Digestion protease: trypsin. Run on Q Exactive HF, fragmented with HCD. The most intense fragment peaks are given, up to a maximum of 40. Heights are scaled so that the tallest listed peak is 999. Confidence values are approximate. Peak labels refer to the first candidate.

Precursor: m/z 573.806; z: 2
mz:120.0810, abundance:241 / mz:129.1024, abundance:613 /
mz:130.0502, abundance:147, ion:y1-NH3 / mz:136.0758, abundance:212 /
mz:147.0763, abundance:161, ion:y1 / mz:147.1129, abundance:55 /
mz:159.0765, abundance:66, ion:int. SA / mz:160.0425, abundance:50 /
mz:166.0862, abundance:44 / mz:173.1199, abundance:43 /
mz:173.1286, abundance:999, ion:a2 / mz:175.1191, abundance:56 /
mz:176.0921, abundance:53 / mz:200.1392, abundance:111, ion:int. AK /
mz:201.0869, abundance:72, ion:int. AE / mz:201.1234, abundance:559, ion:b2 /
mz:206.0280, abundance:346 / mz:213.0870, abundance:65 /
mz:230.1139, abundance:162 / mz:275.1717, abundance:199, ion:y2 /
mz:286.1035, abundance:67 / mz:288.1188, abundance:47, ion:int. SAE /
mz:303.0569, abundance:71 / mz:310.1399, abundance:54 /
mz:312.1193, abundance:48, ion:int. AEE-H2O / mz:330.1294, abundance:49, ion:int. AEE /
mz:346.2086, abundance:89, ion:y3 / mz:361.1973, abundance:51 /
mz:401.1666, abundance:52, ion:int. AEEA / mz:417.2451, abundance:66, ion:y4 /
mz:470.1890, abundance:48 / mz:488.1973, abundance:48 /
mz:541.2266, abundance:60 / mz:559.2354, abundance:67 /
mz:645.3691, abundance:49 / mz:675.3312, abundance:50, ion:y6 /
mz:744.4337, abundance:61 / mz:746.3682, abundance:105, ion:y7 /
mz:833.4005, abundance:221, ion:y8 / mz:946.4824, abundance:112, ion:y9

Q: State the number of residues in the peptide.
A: A total of 11 residues.

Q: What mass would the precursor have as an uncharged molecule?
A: Using (m/z − 1.00728) × 2, the mass is 1145.597 Da.

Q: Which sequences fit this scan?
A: SLLSAEEAAKQ
Certainty: almost certain, 99%

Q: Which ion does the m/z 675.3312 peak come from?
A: m/z 675.3312: y6, the last 6 residues (EEAAKQ), charge 1+.

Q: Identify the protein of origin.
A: Staphylococcal nuclease domain-containing protein 1 (SND1, Q7KZF4), residues 642 to 652.

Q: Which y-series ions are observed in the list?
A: y1, y2, y3, y4, y6, y7, y8 and y9.

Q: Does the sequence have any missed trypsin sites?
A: The sequence shows 1: after K10.